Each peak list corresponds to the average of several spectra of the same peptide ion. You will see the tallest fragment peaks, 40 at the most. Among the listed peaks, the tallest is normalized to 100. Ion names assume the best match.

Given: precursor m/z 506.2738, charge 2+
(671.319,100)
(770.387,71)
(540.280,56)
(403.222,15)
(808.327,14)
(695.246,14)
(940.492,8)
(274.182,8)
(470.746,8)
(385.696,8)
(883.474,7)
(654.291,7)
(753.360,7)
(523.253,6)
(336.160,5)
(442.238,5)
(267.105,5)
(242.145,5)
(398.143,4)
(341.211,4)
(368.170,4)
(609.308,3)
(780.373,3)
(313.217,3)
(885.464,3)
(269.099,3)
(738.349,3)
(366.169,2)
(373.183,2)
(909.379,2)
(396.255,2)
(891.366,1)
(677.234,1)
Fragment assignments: 274.182 is y2 +VR | 403.222 is y3 +E | 540.280 is y4 +H | 671.319 is y5 +M | 336.160 is y5++ | 770.387 is y6 +V | 385.696 is y6++ | 883.474 is y7 +I | 442.238 is y7++ | 940.492 is y8 +G | 470.746 is y8++ | 242.145 is b3 +AGI | 341.211 is b4 +V | 609.308 is b6 +MH | 738.349 is b7 +E | 523.253 is y4-NH3 | 654.291 is y5-NH3 | 753.360 is y6-NH3 | 313.217 is a4 | 267.105 is int(HE) | 269.099 is int(MH) | 366.169 is int(HEV) | 368.170 is int(VMH) | 398.143 is int(MHE)
Proposed sequence: AGIVMHEVR
Chance of being right: 0.99
Elemental formula: C43H74N14O12S | Theoretical neutral mass: 1010.5331 Da | Explained intensity: 89% | Backbone bonds with an ion: 7 of 8 | Residues whose order the peaks leave open: V8-R9

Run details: Source organism: Zea mays. Dissociation method: CID.